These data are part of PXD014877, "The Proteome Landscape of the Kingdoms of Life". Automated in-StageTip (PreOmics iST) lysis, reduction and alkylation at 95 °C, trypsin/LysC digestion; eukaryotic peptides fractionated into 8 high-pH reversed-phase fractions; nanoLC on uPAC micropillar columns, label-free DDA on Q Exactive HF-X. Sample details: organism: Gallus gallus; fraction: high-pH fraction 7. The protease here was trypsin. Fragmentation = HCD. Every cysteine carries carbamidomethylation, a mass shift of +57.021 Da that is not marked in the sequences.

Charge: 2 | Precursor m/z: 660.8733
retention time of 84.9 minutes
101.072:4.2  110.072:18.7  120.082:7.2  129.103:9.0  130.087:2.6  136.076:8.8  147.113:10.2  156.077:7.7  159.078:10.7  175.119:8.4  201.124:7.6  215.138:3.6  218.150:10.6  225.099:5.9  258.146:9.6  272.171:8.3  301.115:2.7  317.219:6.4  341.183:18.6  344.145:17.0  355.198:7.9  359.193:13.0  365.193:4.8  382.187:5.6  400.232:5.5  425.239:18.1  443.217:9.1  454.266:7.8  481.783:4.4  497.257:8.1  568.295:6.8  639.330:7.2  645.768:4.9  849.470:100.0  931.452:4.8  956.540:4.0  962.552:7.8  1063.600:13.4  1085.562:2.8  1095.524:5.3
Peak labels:
y1 +R: 175.119
y4 +HQG: 497.257
y5 +A: 568.295
y6 +A: 639.330
y8 +PL: 849.470
y8++: 425.239
y9 +L: 962.552
y9++: 481.783
y10 +T: 1063.600
b2 +SA: 159.078
b3 +V: 258.146
b4 +T: 359.193
b4-H2O: 341.183
b5-H2O: 454.266
int. VT: 201.124
int. TL: 215.138
immonium Q: 101.072
immonium H: 110.072
Leading candidate: SAVTLPLAAHQGR (prob. 99%)
PTMs: none
Molecular formula: C57H97N19O17
Error: +0.8 ppm
Share of listed intensity explained: 64%
Backbone bonds with an ion: 8 of 12
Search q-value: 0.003
Source protein: Cytochrome c oxidase assembly factor COX18 (COX18, A0A8V0XPA3)
Residues: 82-94
Taxon: Gallus gallus